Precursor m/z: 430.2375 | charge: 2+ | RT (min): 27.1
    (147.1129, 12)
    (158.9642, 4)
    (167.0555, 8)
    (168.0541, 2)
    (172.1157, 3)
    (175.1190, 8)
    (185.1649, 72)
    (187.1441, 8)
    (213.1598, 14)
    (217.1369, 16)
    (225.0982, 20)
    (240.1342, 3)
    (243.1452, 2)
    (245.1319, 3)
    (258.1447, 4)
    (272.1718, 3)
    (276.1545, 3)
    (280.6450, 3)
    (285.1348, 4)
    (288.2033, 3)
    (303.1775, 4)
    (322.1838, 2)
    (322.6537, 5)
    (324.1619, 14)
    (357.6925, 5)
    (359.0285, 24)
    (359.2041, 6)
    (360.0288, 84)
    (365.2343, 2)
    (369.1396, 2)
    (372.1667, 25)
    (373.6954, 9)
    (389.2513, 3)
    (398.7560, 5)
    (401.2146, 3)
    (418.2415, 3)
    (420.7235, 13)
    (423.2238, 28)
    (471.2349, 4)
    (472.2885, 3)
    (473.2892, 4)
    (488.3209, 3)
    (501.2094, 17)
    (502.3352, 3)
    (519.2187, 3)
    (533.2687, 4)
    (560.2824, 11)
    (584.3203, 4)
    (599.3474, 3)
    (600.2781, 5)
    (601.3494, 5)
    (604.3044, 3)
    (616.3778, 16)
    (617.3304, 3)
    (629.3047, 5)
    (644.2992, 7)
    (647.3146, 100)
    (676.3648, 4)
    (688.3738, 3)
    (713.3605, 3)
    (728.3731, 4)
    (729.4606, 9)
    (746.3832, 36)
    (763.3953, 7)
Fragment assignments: 147.1129 (y1 +K) | 276.1545 (y2 +E) | 423.2238 (y3 +F) | 560.2824 (y4 +H) | 280.6450 (y4++) | 647.3146 (y5 +S) | 324.1619 (y5++) | 746.3832 (y6 +V) | 373.6954 (y6++) | 213.1598 (b2 +LV) | 584.3203 (b5 +SHF) | 713.3605 (b6 +E) | 258.1447 (y2-H2O) | 629.3047 (y5-H2O) | 728.3731 (y6-H2O) | 185.1649 (a2) | 225.0982 (internal-SH) | 285.1348 (internal-HF) | 372.1667 (internal-SHF) | 471.2349 (internal-VSHF) | 501.2094 (internal-SHFE)
Matches: {"LVSHFEK": 0.99}
Molecular formula: C40H62N10O11 | Calculated monoisotopic mass: 858.4600 Da | Intensity explained: 56% | Bond coverage: 6 of 6 | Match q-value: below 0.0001 | From protein: Probable helicase senataxin (Setx, A2AKX3) | Protein positions: 69-75 | Order not fixed by the main ion series: none

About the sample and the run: The analysed material came from Mus musculus. The study asks how Fgf/Erk signalling inhibition in mouse trophoblast stem cells turns the repressor Erf into a partner of the NCoR1/2 co-repressor complex to drive differentiation. Flag-tagged Erf or Tbl1x was pulled down from nuclear extracts of PD0325901-treated cells and interactors were identified by mass spectrometry. These two runs are Tbl1x-3xFlag pull-downs after PD treatment. Recorded for this sample: strain: TSGFP trophoblast stem cell line; material: trophoblast stem cells; genotype: Tbl1x-3xFlag overexpression; treatment: PD0325901; dose: 3 µM; extract: anti-FLAG co-immunoprecipitation of nuclear extract, on-bead digest; method: Orbitrap Fusion Lumos. The digest was prepared with trypsin. Fragmented by HCD.